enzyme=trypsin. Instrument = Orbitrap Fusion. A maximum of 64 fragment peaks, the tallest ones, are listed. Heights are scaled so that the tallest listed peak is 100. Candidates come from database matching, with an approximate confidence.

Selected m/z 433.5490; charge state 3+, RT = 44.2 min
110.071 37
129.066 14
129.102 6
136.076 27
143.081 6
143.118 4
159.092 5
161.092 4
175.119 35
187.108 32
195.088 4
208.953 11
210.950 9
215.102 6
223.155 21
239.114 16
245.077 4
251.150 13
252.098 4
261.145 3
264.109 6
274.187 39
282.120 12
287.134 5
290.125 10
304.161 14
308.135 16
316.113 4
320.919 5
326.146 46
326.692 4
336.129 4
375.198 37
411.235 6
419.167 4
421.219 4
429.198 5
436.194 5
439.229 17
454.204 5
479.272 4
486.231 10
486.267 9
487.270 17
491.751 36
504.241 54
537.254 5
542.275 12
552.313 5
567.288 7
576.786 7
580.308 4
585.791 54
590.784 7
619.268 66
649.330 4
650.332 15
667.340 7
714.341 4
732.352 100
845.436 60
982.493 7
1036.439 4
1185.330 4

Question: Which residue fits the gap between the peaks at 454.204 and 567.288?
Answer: The spacing comes out at 113.084. That corresponds to leucine or isoleucine (L/I), residue mass 113.084.

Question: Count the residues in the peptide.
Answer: A total of 12 residues.

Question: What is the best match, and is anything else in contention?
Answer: GASTHILDEAER
Confidence: very high

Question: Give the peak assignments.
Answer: 732.352 -> y6+, 619.268 -> y5+, 845.436 -> y7+, 504.241 -> y4+, 585.791 -> y10++, 326.146 -> STH internal, 375.198 -> y3+, 110.071 -> imm H, 491.751 -> y8++, 175.119 -> y1+, 223.155 -> HI-CO internal, 439.229 -> STHI internal, 308.135 -> STH-H2O internal, 239.114 -> TH internal, 304.161 -> y2+, 129.066 -> b2+, 251.150 -> HI internal, 542.275 -> y9++, 486.231 -> y4-H2O+, 982.493 -> y8+, 576.786 -> y10-H2O++, 567.288 -> b6+, 436.194 -> b5-H2O+, 454.204 -> b5+, 287.134 -> y2-NH3+, 429.198 -> LDEA internal, 245.077 -> DE internal, 714.341 -> y6-H2O+, 316.113 -> DEA internal

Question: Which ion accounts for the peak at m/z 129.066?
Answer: m/z 129.066 is due to b2+, that is, the first 2 residues (GA), charge 1+.

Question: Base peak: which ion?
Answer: That peak, m/z 732.352, is y6+: the last 6 residues (LDEAER), charge 1+.

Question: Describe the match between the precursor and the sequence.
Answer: m/z calculated: 433.5494. Resulting error: -0.8 ppm.